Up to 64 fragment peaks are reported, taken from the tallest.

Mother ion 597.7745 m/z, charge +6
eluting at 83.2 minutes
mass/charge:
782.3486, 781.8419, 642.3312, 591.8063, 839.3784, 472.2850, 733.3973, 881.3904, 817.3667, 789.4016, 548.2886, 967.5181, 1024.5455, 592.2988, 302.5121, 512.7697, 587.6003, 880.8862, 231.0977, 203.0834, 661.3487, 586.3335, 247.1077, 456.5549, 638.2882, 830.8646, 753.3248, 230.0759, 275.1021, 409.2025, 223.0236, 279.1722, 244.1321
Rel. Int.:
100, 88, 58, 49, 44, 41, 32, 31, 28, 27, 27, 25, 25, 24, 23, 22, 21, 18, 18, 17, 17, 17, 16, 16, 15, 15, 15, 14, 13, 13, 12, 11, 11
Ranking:
- GLTEGLHGFHVHEFGDNTAGC(cys)TSAGPHFNPLSR	40%
Measured neutral mass: 3580.603 Da
Fragment matches:
ion	m/z
y14 2+ isotope	782.3486
y14 2+	781.8419
y12 2+	642.3312
y11 2+	591.8063
y4	472.2850
y6	733.3973
y15 2+	817.3667
y10 2+	548.2886
y8	967.5181
y9	1024.5455
y9 2+	512.7697
internal TE	231.0977
y5	586.3335
y13 2+	753.3248
internal DN	230.0759

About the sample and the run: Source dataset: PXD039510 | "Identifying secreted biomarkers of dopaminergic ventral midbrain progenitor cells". The sample was prepared from Homo sapiens. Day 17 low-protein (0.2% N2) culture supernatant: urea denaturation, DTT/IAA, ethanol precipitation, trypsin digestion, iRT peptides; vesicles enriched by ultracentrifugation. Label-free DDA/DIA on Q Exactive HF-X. The sample: method: label-free LC-MS/MS, Q Exactive HF-X. Enzymatic digestion was performed using trypsin. Ion dissociation was performed by HCD.